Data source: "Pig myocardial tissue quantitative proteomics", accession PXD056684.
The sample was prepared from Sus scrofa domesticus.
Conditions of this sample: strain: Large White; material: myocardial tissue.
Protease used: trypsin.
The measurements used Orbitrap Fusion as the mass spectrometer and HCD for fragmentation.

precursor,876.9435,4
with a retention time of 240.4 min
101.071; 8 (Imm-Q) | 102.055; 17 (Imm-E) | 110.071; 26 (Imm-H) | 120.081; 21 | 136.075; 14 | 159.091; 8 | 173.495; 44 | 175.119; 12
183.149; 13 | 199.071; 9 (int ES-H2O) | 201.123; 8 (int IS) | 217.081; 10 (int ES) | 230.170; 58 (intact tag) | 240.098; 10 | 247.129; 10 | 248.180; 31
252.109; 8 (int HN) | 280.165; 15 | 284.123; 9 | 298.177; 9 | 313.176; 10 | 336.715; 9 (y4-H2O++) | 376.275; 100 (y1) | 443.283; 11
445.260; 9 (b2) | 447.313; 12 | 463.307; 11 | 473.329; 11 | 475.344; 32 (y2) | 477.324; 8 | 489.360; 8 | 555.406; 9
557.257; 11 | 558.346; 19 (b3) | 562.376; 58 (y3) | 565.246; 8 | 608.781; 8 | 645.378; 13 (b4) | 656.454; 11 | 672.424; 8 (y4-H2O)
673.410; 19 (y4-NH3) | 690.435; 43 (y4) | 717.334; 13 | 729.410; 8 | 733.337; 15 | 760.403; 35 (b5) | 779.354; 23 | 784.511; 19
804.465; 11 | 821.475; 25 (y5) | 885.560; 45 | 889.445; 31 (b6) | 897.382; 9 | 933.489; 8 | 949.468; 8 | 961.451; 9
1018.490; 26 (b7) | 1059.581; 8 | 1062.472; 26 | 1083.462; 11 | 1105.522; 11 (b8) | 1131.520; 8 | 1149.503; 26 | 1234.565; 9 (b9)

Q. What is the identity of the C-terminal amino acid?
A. That is lysine (K).

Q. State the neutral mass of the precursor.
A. The calculation (m/z − 1.00728) × 4 returns 3503.745 Da.

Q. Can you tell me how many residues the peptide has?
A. 27 residues long.

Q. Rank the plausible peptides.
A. {"(tmt)-TNISDEESEQATEMLVHNAQNLMQSVK(tmt)": "probable, 90%"}

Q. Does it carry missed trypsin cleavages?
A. The peptide contains none.

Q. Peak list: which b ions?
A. b2, b3, b4, b5, b6, b7, b8 and b9.